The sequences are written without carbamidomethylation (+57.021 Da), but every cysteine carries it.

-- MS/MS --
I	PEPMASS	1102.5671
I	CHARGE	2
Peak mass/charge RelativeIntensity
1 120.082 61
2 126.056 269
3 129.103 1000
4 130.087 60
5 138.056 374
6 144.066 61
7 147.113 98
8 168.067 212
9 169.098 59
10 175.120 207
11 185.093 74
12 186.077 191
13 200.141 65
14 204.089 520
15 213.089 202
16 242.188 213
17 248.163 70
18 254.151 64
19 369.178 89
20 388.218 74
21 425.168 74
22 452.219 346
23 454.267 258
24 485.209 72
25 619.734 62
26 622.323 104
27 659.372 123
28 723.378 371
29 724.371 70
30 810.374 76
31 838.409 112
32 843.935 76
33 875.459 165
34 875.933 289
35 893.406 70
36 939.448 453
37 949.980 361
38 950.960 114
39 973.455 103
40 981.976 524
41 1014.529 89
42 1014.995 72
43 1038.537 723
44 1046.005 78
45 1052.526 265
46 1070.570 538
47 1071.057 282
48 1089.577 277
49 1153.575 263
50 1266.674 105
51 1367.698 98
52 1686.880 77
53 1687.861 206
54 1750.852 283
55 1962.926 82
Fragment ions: 147.113 (y1) | 248.163 (y2) | 452.219 (y4) | 622.323 (y6) | 723.378 (y7) | 838.409 (y8) | 939.448 (y9) | 1052.526 (y10) | 1153.575 (y11) | 1266.674 (y12) | 1367.698 (y13) | 1750.852 (y17) | 875.933 (y17 2+) | 1962.926 (y19) | 981.976 (y19 2+) | 1046.005 (y20 2+) | 242.188 (b2) | 454.267 (b4) | 129.103 (y1-H2O) | 130.087 (y1-NH3) | 388.218 (y4-CH4SO) | 659.372 (y7-CH4SO) | 1089.577 (y11-CH4SO) | 843.935 (y17-CH4SO 2+) | 973.455 (y19-NH3 2+) | 1070.570 (parent-CH4SO 2+) | 425.168 (PDPD internal)
Proposed peptide: IKPDPDNGTITITDTGIGM[Oxidation]TK - 99%
PTMs: oxidation on M19 | Precursor error: +7.0 ppm | Matched intensity: 56% | Bonds covered: 14 of 20 | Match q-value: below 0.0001

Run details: Taxon: Arabidopsis thaliana. Experimental condition: strain: Col-0; genotype: wild type; material: seedlings (cotyledons); treatment: lincomycin; time: 6 days after sowing; extract: soluble protein fraction. Enzyme: trypsin. MS/MS acquired on Q Exactive.